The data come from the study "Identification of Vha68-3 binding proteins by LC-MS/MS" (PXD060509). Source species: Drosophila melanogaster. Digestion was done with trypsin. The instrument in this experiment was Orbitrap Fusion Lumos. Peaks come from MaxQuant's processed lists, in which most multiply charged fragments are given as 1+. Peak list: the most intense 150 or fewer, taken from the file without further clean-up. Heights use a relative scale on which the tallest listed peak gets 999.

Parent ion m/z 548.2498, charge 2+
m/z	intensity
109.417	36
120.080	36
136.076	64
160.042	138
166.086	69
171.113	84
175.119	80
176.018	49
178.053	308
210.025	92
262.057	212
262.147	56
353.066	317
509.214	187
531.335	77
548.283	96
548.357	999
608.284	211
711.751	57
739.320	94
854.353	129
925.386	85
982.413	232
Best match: LGADMVSC[Carbamidomethyl]SR 99%
Mods: carbamidomethylation on C8
Elemental formula: C42H74N14O16S2
Mass error: +0.2 ppm
Share of listed intensity explained: 31%
Bond coverage: 8 of 9
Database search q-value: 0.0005
From protein: GH11341p (Rpn5, Q9V3Z4)
Location: 56-65
Species: Drosophila melanogaster
Measured neutral mass: 1094.485 Da
Residues whose order the peaks leave open: S7-C8
Ions assigned:
mz,ion
171.113,b2
175.119,y1
262.147,y2
509.214,y4
608.284,y5
739.320,y6
854.353,y7
925.386,y8
982.413,y9